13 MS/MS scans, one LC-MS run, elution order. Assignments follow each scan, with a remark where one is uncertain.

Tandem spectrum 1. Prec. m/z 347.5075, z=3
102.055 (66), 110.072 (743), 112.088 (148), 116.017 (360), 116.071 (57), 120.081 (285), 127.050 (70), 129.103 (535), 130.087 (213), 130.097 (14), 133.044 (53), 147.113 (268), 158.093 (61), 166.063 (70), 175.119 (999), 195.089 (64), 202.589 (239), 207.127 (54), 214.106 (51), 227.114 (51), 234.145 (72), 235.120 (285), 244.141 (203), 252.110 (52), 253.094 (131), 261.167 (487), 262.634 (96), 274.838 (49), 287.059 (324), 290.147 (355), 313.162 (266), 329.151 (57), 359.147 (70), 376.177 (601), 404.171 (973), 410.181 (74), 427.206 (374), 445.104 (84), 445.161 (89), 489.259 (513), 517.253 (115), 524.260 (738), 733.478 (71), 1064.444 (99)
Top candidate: unidentified

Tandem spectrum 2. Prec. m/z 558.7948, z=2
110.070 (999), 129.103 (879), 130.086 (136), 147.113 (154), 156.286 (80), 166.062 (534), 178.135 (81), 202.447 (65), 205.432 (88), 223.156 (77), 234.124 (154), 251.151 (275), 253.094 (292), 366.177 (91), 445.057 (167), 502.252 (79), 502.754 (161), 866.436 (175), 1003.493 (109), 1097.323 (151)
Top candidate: IHDFQNSKK
Probability correct: 0.90
Fragment assignments:
imm H	110.070
y1-18	129.103
int. HD	253.094
b2	251.151
y7	866.436
y1	147.113
y1-17	130.086
y8	1003.493
b3	366.177
y8^2	502.252
a2	223.156

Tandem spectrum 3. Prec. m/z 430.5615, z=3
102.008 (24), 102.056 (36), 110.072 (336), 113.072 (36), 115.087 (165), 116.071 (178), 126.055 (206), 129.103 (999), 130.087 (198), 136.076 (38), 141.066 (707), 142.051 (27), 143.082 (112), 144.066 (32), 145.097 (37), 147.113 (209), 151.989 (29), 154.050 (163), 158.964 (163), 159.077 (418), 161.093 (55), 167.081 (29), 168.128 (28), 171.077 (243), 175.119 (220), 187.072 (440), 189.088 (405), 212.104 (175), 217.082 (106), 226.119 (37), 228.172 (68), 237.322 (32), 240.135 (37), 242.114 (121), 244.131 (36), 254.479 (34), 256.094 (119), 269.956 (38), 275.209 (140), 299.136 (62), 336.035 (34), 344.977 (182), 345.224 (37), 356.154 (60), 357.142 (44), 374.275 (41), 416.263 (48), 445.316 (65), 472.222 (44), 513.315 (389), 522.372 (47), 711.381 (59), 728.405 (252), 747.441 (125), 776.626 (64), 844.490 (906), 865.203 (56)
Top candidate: no reliable match

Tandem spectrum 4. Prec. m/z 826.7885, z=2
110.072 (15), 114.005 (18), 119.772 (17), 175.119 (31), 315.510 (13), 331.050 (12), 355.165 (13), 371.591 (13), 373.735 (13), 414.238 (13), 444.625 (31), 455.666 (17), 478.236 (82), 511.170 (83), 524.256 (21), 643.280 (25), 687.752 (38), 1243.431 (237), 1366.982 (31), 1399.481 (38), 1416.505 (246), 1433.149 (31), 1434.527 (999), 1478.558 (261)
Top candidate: unassigned

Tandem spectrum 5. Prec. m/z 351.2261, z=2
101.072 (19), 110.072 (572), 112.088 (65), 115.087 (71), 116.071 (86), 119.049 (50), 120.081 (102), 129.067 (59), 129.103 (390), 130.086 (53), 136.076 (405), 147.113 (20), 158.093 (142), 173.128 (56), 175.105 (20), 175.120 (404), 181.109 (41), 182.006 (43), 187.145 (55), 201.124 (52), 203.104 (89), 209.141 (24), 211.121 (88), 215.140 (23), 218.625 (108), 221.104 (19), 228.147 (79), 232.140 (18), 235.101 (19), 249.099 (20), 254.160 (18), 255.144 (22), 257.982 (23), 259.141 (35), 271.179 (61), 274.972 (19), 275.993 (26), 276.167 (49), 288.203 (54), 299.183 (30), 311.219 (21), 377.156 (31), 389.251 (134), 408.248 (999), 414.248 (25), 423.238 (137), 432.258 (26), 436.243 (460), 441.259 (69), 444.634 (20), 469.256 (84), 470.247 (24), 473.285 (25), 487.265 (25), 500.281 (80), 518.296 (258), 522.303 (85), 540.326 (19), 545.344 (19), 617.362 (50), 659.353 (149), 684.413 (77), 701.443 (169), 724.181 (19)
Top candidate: no confident match
A peptide near this m/z would explain some peaks: ARAHVETLR [z=3] - y1 175.120, b2 228.147, y2 288.203, b3 299.183, y3 389.251, b4 436.243, y4 518.296, y5 617.362

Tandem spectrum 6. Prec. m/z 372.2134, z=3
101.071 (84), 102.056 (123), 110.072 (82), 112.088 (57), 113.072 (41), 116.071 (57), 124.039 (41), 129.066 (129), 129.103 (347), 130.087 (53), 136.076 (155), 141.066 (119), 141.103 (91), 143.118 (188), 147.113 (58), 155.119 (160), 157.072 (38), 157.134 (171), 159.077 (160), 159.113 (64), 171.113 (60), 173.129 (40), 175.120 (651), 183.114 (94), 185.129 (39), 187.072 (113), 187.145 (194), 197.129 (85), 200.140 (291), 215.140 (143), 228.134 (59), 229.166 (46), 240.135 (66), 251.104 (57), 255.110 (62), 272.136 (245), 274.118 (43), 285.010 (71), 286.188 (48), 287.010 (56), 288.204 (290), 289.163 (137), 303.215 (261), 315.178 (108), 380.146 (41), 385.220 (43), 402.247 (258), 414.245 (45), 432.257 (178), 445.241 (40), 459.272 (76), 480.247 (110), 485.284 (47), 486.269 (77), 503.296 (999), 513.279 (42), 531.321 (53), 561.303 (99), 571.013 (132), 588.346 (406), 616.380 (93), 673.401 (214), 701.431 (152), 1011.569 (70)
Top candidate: AGVDAIKVEGR
Probability correct: 0.65
Not ruled out: IINEVSGINR 0.15
Fragment assignments, taking the likeliest candidate:
y1	175.120
y5	588.346
a3	200.140
y6	701.431
b2	129.066
imm E	102.056
a2	101.071
b3	228.134
imm R-17	112.088
Probably co-isolated: AGITLNR [z=2] - y2 289.163, y3 402.247, y4 503.296, y5 616.380, y6 673.401

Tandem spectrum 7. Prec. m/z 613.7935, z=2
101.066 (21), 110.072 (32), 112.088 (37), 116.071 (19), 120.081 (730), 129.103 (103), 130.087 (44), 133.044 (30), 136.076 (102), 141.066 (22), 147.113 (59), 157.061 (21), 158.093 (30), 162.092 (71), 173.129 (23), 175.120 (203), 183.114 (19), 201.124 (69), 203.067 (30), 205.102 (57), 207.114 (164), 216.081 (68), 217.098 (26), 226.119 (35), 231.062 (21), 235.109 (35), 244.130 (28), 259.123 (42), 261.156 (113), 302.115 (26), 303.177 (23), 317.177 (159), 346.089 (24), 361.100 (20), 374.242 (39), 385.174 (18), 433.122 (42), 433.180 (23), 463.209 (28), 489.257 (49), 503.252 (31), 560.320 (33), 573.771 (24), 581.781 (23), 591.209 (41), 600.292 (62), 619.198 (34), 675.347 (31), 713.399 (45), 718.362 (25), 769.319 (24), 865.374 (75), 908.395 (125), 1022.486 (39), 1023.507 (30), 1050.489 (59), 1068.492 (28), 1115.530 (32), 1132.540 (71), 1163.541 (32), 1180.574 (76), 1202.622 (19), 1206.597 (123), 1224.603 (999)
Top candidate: unidentified

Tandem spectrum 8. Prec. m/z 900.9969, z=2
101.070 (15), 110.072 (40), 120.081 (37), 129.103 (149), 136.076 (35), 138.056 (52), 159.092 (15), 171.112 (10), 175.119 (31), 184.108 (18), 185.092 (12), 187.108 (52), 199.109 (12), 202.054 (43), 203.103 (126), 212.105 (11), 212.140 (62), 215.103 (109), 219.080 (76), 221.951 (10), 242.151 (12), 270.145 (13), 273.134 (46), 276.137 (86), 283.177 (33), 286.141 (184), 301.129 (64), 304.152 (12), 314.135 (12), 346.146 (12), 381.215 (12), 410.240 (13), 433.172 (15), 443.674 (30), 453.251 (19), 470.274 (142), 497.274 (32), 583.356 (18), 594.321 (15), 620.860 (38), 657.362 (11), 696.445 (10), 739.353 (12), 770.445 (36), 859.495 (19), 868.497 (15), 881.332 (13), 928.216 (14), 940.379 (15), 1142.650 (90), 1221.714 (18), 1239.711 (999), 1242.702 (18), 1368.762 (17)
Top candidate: unassigned

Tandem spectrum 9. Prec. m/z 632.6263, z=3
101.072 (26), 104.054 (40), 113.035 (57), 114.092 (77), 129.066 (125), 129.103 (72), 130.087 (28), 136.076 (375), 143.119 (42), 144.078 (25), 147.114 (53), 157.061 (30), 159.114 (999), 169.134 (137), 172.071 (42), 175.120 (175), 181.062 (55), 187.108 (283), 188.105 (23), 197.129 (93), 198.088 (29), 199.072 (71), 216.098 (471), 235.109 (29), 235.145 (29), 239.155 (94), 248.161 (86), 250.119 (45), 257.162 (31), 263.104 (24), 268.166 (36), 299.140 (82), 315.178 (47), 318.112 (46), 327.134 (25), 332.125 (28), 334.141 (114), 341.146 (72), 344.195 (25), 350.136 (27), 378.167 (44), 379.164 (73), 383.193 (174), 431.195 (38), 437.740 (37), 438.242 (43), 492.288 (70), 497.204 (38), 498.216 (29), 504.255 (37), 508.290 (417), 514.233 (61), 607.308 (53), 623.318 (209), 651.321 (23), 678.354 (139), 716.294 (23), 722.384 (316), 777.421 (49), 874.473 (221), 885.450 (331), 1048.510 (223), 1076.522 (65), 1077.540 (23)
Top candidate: GLDTELQEGGMNFSGGQR
Probability correct: 0.50
Fragment assignments:
y1	175.120
a2	143.119
imm M	104.054
y5	504.255
b5-18	498.216
imm Q	101.072
y6	651.321
Probably co-isolated: SVSDPVADMLTK [z=2] - y1 147.114, b2 187.108, y2 248.161, y4 492.288, y5 607.308, y6 678.354, y7 777.421, y8 874.473, y10 1076.522

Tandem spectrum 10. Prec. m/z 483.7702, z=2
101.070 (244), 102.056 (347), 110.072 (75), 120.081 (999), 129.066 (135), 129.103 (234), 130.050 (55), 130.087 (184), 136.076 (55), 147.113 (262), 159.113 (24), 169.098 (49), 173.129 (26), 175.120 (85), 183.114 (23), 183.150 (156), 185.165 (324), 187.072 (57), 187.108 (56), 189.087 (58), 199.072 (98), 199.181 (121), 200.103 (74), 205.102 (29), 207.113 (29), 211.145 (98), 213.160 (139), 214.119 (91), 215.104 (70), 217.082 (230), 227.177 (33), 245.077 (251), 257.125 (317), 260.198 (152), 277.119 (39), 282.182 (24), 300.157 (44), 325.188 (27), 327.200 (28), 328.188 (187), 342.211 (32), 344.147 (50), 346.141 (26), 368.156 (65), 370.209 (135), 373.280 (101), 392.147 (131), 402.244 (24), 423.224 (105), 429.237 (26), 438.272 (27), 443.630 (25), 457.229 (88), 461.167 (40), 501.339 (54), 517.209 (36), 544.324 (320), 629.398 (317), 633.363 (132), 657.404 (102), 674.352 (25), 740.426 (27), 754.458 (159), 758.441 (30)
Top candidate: no confident match
A peptide near this m/z would explain some peaks: LVDEFSEGAQLLK [z=3] - y1 147.113, b2 213.160, y2 260.198, b3 328.188, y3 373.280, b4 457.229, y4 501.339, y6 629.398, y7 758.441

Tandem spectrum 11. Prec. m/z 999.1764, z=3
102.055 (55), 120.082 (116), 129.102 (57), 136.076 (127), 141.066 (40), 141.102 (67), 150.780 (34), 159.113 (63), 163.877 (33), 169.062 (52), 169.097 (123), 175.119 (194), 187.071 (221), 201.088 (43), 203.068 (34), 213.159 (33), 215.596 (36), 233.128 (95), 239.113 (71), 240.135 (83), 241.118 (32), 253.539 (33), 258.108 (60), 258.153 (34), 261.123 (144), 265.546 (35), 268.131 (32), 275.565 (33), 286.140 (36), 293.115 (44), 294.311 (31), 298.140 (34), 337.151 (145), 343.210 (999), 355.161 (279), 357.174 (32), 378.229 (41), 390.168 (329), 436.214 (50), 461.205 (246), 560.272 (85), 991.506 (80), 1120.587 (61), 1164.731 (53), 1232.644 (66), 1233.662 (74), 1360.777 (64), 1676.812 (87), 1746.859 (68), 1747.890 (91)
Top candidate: EGVSVAPYEAVFADAEKLQGTVYLDPAR
Probability correct: 0.90
Fragment assignments:
y3	343.210
int. PYE	390.168
b4-18	355.161
int. APYE	461.205
b2	187.071
y1	175.119
int. PY	261.123
imm Y	136.076
int. AP	169.097
imm F	120.082
int. PY-28	233.128
int. PYEAV	560.272
int. AP-28	141.102
y12	1360.777
int. ADA	258.108
a1	102.055
b2-18	169.062
int. YE	293.115
int. EA	201.088
b3	286.140
b3-18	268.131

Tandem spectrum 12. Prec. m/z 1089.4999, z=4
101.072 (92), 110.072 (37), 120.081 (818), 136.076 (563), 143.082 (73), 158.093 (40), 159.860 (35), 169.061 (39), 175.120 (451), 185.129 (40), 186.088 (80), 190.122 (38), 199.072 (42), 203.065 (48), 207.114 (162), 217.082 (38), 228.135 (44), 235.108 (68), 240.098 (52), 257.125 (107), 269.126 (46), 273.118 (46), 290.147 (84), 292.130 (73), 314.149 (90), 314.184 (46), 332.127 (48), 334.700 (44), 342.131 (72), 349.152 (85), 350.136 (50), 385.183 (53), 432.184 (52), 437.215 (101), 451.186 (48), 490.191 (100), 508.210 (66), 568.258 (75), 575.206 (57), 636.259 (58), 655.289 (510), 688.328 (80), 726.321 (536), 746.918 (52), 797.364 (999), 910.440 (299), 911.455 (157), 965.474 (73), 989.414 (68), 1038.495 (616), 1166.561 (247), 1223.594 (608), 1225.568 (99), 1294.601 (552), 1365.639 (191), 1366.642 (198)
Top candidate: unknown
A peptide near this m/z would explain some peaks: YANENLGTNIEMHPEDFVYQGTFSDIAAGQQIAASMFDR [z=4] - y1 175.120, b2 235.108, y2 290.147, b3 349.152, y3 437.215, y4 568.258, y5 655.289, y6 726.321, y7 797.364, y8 910.440, y10 1166.561

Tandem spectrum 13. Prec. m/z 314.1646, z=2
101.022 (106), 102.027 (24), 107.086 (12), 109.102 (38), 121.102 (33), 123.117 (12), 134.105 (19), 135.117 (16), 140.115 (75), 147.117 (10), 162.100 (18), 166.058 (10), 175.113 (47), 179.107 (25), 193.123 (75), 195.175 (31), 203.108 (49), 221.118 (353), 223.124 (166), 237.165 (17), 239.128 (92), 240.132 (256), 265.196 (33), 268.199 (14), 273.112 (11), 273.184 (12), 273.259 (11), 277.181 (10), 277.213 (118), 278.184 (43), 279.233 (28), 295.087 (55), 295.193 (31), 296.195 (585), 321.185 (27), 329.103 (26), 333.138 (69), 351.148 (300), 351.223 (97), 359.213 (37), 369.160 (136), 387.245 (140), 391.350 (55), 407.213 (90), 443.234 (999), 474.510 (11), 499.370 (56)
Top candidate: unidentified

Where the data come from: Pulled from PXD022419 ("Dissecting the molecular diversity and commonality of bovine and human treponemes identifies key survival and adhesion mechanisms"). The peptides come from proteins digested with trypsin. MS/MS acquired on Q Exactive.